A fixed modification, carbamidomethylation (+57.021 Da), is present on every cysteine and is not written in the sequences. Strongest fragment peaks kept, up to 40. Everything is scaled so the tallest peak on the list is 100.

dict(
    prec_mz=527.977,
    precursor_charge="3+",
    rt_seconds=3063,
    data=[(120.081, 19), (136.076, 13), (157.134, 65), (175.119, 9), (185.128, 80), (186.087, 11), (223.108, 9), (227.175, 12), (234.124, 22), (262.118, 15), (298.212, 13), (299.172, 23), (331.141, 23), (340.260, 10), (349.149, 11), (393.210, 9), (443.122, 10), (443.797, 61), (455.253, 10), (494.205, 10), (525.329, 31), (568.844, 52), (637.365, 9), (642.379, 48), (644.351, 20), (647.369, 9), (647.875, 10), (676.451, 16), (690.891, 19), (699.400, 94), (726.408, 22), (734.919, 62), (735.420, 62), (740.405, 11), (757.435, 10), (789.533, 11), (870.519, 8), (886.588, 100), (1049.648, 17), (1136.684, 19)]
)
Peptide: IANFSYPLFLKLR (99%)
Modifications: none
Formula: C78H120N18O17
Matched intensity: 85%
Cleavages seen: 9 of 12
Neutral mass: 1580.909 Da
Peak identities: 120.081 (F immonium); 136.076 (Y immonium); 157.134 (a2); 175.119 (y1); 185.128 (b2); 186.087 (int. AN); 234.124 (int. NF-CO); 262.118 (int. NF); 299.172 (b3); 331.141 (int. NFS-H2O); 349.149 (int. NFS); 443.797 (y7++); 525.329 (y8++); 568.844 (y9++); 642.379 (y10++); 676.451 (y5); 690.891 (y11-NH3++); 699.400 (y11++); 726.408 (y12-NH3++); 734.919 (y12++); 735.420 (y12++ iso1); 789.533 (y6); 886.588 (y7); 1049.648 (y8); 1136.684 (y9)

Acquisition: Experimental condition: run type: standard. Peptide fragmentation: HCD. Sample: chemically synthesised peptides.